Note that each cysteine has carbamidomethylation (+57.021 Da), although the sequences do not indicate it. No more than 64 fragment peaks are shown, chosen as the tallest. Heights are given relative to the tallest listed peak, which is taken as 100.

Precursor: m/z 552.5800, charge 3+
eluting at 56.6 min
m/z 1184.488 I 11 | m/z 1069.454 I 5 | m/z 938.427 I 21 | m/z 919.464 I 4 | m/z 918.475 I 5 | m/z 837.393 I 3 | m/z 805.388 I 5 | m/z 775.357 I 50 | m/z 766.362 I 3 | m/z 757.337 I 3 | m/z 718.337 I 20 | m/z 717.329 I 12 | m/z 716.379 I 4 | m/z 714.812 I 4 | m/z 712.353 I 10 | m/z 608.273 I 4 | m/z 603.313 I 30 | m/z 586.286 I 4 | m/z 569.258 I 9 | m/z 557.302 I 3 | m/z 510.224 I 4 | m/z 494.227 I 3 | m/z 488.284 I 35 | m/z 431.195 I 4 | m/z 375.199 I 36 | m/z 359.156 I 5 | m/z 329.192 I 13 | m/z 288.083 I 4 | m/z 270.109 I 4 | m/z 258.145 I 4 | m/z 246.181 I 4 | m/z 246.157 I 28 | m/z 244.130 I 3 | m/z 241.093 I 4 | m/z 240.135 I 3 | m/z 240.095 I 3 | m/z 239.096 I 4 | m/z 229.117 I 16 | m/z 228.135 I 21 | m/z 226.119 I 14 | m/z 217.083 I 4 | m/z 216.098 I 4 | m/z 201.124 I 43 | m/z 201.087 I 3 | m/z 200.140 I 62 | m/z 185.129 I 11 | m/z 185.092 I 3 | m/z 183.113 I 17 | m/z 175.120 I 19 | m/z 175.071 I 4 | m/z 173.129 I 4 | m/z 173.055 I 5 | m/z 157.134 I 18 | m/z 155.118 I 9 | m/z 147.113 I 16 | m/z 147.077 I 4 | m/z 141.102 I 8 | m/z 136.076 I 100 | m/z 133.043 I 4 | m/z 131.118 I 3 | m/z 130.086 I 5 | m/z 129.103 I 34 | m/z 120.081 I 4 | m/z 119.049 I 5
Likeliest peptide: NLDKDMYGDDLEAR at M+1 - 60%; else N[Deamidated]LDKDMYGDDLEAR - 25%
The extra dalton could be deamidation or an isotope peak.
From protein: SNW domain-containing protein 1 (SNW1, Q13573); Protein positions: 453-466
Ion assignments for the first candidate: Imm-Y at 136.076 | int(GD) at 173.055 | y(1) at 175.120 | a(2) at 200.140 | int(EA) at 201.087 | int(LD-CO) at 201.124 | b(2) at 228.135 | int(LD) at 229.117 | int(DK) at 244.130 | y(2) at 246.157 | int(GDD) at 288.083 | int(DKD) at 359.156 | y(3) at 375.199 | y(4) at 488.284 | b(5)-NH3 at 569.258 | b(5) at 586.286 | y(5) at 603.313 | b(6) at 717.329 | y(6) at 718.337 | y(7)-H2O at 757.337 | y(7) at 775.357 | y(8) at 938.427 | y(9) at 1069.454 | y(10) at 1184.488

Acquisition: The sample originates from Homo sapiens. Recorded for this sample: material: erythroid cells differentiated from umbilical cord blood; fraction: SCX fraction 2; method: label-free, Q Exactive. Digestion protease: trypsin. Which fragmentation method? HCD.